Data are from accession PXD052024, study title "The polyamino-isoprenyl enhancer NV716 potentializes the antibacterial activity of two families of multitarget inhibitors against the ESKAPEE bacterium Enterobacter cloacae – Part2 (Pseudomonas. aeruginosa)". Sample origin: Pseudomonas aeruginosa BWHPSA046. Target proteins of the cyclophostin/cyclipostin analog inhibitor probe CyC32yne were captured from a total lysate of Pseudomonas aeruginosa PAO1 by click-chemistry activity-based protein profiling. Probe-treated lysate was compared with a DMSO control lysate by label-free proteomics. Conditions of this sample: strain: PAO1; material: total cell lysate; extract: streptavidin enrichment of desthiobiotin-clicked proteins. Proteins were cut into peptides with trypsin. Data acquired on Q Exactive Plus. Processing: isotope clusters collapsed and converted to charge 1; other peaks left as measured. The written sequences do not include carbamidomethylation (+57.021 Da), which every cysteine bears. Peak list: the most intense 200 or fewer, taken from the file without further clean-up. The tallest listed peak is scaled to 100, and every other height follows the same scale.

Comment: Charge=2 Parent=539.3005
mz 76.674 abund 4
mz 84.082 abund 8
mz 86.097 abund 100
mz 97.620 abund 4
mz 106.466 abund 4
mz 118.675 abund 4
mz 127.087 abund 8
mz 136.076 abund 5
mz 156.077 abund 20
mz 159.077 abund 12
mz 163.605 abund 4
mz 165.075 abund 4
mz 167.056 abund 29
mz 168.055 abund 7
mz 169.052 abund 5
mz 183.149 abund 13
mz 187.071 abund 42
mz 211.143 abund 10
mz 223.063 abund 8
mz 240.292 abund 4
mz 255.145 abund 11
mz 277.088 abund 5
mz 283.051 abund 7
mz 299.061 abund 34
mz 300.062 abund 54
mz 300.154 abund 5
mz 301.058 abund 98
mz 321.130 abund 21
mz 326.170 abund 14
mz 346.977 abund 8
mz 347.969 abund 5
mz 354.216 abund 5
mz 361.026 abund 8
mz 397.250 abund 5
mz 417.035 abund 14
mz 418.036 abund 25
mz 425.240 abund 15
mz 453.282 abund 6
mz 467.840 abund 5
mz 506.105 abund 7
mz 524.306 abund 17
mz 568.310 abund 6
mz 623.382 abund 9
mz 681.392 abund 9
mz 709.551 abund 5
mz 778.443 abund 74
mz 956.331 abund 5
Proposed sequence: DALPLDVVVH
Certainty: 99%
Formula: C49H80N12O15 | Bond coverage: 8 of 9 | Observed mass: 1076.586 Da | Peptide ends: one end was not made by the enzyme
Assignments: 86.097 = L/I immonium | 778.443 = y7 | 187.071 = b2 | 156.077 = y1 | 524.306 = internal PLDVV | 425.240 = internal PLDV | 326.170 = internal PLD | 159.077 = a2 | 255.145 = y2 | 681.392 = y6 | 568.310 = y5 | 453.282 = y4 | 354.216 = y3 | 300.154 = b3